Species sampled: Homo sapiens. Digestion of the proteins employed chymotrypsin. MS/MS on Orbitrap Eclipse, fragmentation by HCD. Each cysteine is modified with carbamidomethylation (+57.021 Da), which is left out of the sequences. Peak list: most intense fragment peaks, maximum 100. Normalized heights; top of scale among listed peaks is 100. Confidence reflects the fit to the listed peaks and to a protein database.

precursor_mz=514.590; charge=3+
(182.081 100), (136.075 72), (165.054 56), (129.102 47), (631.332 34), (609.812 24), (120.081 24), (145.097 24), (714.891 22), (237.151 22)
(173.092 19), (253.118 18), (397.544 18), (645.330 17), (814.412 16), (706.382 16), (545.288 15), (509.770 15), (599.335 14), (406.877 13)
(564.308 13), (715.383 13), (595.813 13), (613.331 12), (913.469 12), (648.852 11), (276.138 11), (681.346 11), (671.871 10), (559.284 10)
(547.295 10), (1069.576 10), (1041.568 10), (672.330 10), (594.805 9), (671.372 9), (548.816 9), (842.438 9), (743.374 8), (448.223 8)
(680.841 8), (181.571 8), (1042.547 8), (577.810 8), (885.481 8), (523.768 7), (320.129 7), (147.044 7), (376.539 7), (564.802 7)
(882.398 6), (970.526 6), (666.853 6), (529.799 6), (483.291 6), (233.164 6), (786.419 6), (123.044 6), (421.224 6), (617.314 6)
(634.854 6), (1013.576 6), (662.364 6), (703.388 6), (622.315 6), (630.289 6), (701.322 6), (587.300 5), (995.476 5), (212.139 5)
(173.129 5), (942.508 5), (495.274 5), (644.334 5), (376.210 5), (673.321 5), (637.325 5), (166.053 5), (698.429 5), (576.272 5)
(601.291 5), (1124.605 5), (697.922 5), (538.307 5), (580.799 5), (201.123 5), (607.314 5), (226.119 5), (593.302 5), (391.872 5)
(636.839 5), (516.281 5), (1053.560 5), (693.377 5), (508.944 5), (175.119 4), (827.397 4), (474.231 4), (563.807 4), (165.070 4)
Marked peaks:
| m/z | ion |
|---|---|
| 182.081 | y1 +Y |
| 253.118 | y2 +A |
| 882.398 | y7 |
| 995.476 | y8 +I |
| 173.092 | b2 +TA |
| 320.129 | b3 +M(+15.99) |
| 448.223 | b4 +K |
| 547.295 | b5 +V |
| 529.799 | b9²⁺ |
| 609.812 | b10²⁺ +C |
| 645.330 | b11²⁺ +A |
| 680.841 | b12²⁺ +A |
| 483.291 | b5-CH4SO |
| 1041.568 | b9-NH3 |
| 601.291 | b10-NH3²⁺ |
| 672.330 | b12-NH3²⁺ |
| 145.097 | a2 |
| 136.075 | Y immonium |
| 681.346 | b12²⁺ isotope |
Peptide matches:
* TAM(+15.99)KVIQRNCAAY (prob. 50%)
* TAM(+15.99)KVLQRNCAAY (prob. 50%)
The sequence fits with Ile and with Leu.